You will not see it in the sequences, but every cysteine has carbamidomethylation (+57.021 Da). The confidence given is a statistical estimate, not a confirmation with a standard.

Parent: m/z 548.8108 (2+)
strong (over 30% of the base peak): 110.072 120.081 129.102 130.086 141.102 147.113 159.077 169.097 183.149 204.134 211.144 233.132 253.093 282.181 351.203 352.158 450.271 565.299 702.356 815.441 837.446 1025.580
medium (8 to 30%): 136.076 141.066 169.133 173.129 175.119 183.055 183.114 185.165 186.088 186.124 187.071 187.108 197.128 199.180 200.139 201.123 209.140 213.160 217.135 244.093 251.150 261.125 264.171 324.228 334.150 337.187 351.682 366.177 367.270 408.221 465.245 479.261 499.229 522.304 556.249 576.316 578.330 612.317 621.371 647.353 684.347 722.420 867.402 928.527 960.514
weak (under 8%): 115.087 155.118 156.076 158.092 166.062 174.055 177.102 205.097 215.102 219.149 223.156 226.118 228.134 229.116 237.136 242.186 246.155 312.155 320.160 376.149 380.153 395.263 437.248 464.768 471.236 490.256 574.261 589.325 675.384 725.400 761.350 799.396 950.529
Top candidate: APLIHDVFGK (99%)
PTMs: none | Calculated mass: 1095.6077 Da | Bond coverage: 9 of 9
Peaks accounted for: 147.113 [y1+] | 204.134 [y2+] | 351.203 [y3+] | 450.271 [y4+] | 565.299 [y5+] | 702.356 [y6+] | 351.682 [y6++] | 815.441 [y7+] | 408.221 [y7++] | 928.527 [y8+] | 464.768 [y8++] | 1025.580 [y9+] | 169.097 [b2+] | 282.181 [b3+] | 395.263 [b4+] | 647.353 [b6+] | 129.102 [y1-H2O+] | 130.086 [y1-NH3+] | 186.124 [y2-H2O+] | 187.108 [y2-NH3+] | 684.347 [y6-H2O+] | 264.171 [b3-H2O+] | 141.102 [a2+] | 367.270 [a4+] | 177.102 [int. FG-CO] | 183.149 [int. PL-CO] | 205.097 [int. FG] | 211.144 [int. PL] | 215.102 [int. DV] | 223.156 [int. IH-CO] | 251.150 [int. IH] | 253.093 [int. HD] | 324.228 [int. PLI] | 366.177 [int. IHD] | 465.245 [int. IHDV] | 479.261 [int. LIHD] | 499.229 [int. HDVF] | 576.316 [int. PLIHD] | 675.384 [int. PLIHDV] | 110.072 [imm(H)] | 120.081 [imm(F)]

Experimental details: Species in the dataset: Spodoptera frugiperda and Trichoplusia ni. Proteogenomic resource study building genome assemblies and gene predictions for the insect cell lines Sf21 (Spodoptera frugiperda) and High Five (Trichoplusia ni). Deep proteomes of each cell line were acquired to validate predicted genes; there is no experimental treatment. Experimental condition: strain: Sf21; material: cells; extract: tryptic peptides, high pH reversed-phase prefractionated; method: MaxQuant Andromeda peak list, HCD FTMS. Peptides were generated by digestion with trypsin. Processing: isotope clusters collapsed and converted to charge 1; other peaks left as measured.